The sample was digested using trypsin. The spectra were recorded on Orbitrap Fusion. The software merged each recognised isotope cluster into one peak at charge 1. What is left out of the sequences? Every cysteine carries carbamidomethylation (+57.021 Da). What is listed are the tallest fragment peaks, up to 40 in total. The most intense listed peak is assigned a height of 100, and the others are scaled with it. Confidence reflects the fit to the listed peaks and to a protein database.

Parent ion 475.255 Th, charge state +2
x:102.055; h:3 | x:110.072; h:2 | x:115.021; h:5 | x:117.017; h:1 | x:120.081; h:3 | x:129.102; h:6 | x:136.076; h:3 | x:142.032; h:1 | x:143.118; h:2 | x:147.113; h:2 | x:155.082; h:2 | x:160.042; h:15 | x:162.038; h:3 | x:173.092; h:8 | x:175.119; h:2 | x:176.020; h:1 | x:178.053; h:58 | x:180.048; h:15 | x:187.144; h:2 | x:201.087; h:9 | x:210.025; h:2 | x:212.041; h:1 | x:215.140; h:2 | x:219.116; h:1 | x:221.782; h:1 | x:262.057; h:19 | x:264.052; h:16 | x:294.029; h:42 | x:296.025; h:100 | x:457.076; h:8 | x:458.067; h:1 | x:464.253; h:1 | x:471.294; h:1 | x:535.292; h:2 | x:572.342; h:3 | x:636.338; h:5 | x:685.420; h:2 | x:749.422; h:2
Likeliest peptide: AEITAAM(+15.99)VK (0.90)
Mods: oxidation on M7; Theoretical neutral mass: 948.4950 Da; Intensity explained: 13%; Bond coverage: 5 of 8; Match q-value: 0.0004; Neutral mass: 948.495 Da; Order taken from the database: A1-E2, A6-V8
Identified fragments:
x:102.055; h:3; id:imm E | x:110.072; h:2; id:? | x:115.021; h:5; id:? | x:117.017; h:1; id:? | x:120.081; h:3; id:? | x:129.102; h:6; id:y1-H2O+ | x:136.076; h:3; id:? | x:142.032; h:1; id:? | x:143.118; h:2; id:? | x:147.113; h:2; id:y1+ | x:155.082; h:2; id:? | x:160.042; h:15; id:? | x:162.038; h:3; id:? | x:173.092; h:8; id:a2+ | x:175.119; h:2; id:? | x:176.020; h:1; id:? | x:178.053; h:58; id:? | x:180.048; h:15; id:? | x:187.144; h:2; id:? | x:201.087; h:9; id:b2+ | x:210.025; h:2; id:? | x:212.041; h:1; id:? | x:215.140; h:2; id:? | x:219.116; h:1; id:? | x:221.782; h:1; id:? | x:262.057; h:19; id:? | x:264.052; h:16; id:? | x:294.029; h:42; id:? | x:296.025; h:100; id:? | x:457.076; h:8; id:? | x:458.067; h:1; id:? | x:464.253; h:1; id:y4+ | x:471.294; h:1; id:y5-CH4SO+ | x:535.292; h:2; id:y5+ | x:572.342; h:3; id:y6-CH4SO+ | x:636.338; h:5; id:y6+ | x:685.420; h:2; id:y7-CH4SO+ | x:749.422; h:2; id:y7+